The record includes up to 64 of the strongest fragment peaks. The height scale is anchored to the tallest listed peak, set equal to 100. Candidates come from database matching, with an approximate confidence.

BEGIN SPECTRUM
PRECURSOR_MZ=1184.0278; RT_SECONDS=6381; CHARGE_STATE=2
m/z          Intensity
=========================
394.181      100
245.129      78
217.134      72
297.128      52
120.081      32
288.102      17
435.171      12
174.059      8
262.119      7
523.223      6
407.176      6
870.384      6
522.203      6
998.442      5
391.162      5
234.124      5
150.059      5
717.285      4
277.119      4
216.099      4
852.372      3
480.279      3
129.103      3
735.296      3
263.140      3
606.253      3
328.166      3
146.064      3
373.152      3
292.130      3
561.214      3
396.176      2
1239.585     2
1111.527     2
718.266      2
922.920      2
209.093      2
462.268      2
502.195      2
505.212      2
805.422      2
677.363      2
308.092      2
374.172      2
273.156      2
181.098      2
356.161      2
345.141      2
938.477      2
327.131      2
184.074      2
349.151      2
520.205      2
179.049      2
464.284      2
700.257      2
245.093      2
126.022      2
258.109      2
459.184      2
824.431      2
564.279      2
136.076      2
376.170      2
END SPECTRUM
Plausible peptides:
- [Acetyl]-MNFSGKYQLQSQENFEPFM [0.99]
Modifications: acetylation on the N-terminus | Chemical formula: C106H151N25O33S2 | Calculated monoisotopic mass: 2366.0348 Da | Error: +2.7 ppm | Matched intensity: 89% | Bond coverage: 12 of 18 | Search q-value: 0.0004 | From protein: Fatty acid-binding protein, liver (Fabp1, P12710) | Location: 1-19 | Organism: Mus musculus | Observed mass: 2366.041 Da
Annotation: 120.081 = imm F, 136.076 = imm Y, 146.064 = a_1, 150.059 = y_1, 174.059 = b_1, 216.099 = internal-QS, 217.134 = internal-PF-CO, 234.124 = internal-NF-CO, 245.129 = internal-PF, 258.109 = internal-QE, 262.119 = internal-NF, 273.156 = internal-SGK, 277.119 = internal-FE, 288.102 = b_2, 292.130 = internal-YQ, 297.128 = y_2, 327.131 = internal-SQE-H2O, 345.141 = internal-SQE, 349.151 = internal-NFS, 356.161 = internal-FEP-H2O, 373.152 = internal-ENF-H2O, 374.172 = internal-FEP, 376.170 = y_3-H2O, 391.162 = internal-ENF, 394.181 = y_3, 407.176 = a_3, 435.171 = b_3, 459.184 = internal-SQEN, 505.212 = y_4-H2O, 520.205 = internal-ENFE, 522.203 = b_4, 523.223 = y_4, 561.214 = b_5-H2O, 852.372 = b_7-H2O, 870.384 = b_7, 922.920 = b_15++, 998.442 = b_8, 1111.527 = b_9, 1239.585 = b_10

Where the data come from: The sample comes from Mus musculus. Peptidome map of seven metabolically active mouse tissues (liver, muscle, ileum, brain, pancreas, epididymal and subcutaneous fat) from four diabetes-research mouse groups: leptin receptor-deficient db/db versus db/+ on C57BL/KS, and C57BL/6J on low-fat versus high-fat diet, with 12 animals per group. The data were used to train a machine learning model that ranks candidate bioactive peptides, some of which were then tested for function. Heat-stabilized tissue extracted with 0.5% acetic acid or 6 M urea, 10 kDa MWCO filtration, C8 StageTips, no reduction/alkylation; nano-LC C18 160 min gradient on Q Exactive/QE HF, top6 HCD DDA. Sample preparation did not include digestion with a protease. Tandem mass spectra were obtained by HCD.